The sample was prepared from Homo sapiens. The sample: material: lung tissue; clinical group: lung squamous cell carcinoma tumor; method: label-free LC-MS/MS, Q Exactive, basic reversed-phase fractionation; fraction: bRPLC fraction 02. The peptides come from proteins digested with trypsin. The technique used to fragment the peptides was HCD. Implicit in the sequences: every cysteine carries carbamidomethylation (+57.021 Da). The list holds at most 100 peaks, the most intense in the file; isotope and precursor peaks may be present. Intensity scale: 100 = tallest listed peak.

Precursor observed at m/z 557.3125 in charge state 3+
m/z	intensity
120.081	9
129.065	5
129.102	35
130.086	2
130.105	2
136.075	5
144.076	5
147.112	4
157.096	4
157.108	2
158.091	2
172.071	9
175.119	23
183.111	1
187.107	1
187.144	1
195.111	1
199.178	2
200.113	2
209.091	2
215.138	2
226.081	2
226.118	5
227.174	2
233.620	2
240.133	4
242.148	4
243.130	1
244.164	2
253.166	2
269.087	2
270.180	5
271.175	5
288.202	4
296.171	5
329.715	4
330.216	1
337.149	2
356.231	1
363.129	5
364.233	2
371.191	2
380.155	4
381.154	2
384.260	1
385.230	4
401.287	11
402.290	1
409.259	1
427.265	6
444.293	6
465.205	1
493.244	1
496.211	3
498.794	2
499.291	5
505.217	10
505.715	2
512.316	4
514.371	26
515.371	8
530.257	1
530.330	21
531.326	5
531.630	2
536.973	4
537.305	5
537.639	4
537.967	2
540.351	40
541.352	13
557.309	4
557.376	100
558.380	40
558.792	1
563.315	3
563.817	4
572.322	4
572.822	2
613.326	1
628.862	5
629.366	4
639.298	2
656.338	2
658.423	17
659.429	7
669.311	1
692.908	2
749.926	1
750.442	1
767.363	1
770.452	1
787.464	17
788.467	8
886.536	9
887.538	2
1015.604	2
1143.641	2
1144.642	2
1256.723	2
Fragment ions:
175.119 y1+
288.202 y2+
401.287 y3+
530.330 y4+
658.423 y5+
329.715 y5++
787.464 y6+
886.536 y7+
1143.641 y9+
572.322 y9++
1256.723 y10+
628.862 y10++
692.908 y11++
749.926 y12++
172.071 b1+
656.338 b5+
157.108 y1-H2O+
158.091 y1-NH3+
271.175 y2-NH3+
384.260 y3-NH3+
512.316 y4-H2O+
385.230 y6-H2O++
498.794 y8-H2O++
499.291 y8-NH3++
563.315 y9-H2O++
563.817 y9-NH3++
269.087 b2-NH3+
767.363 b6-NH3+
144.076 a1+
557.309 p+++
356.231 NKL internal
371.191 LEQ internal
330.216 y5++ M+1
402.290 y3+ M+1
572.822 y9++ M+1
629.366 y10++ M+1
659.429 y5+ M+1
788.467 y6+ M+1
887.538 y7+ M+1
1144.642 y9+ M+1
Rank 1: [Carbamyl]-QNKLEQVEKELLR - very strong
Modifications: carbamylation on the N-terminus; Formula: C71H124N22O24; Calculated mass: 1668.9159 Da; Precursor neutral mass: 1668.916 Da